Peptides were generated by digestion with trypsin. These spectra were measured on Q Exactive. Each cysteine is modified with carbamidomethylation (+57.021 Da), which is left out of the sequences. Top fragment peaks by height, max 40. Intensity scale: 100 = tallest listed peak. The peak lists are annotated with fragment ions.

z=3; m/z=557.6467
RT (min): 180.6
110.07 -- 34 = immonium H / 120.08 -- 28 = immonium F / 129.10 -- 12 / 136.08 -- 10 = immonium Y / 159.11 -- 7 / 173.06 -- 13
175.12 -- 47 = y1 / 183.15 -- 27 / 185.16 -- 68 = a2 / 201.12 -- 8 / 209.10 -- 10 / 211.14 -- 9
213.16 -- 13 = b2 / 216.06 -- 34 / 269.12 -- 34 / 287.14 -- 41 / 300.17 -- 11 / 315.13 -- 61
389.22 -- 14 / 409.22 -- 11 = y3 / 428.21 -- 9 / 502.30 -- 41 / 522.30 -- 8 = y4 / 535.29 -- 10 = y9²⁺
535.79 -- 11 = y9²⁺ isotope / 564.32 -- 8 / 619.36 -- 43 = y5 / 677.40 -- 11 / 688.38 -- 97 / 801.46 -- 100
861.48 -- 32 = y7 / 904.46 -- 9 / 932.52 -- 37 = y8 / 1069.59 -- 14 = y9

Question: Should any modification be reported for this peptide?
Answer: No, nothing to report.

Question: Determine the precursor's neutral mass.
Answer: First m/z − 1.00728, then × 3: 1669.918 Da.

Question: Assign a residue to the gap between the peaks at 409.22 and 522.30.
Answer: The spacing comes out at 113.08. That corresponds to leucine or isoleucine (L/I), residue mass 113.08.

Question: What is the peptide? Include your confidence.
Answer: VLEFLHALEPLAYR - 0.99

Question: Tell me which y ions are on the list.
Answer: y1, y3, y4, y5, y7, y8 and y9.

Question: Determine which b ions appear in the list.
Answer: b2.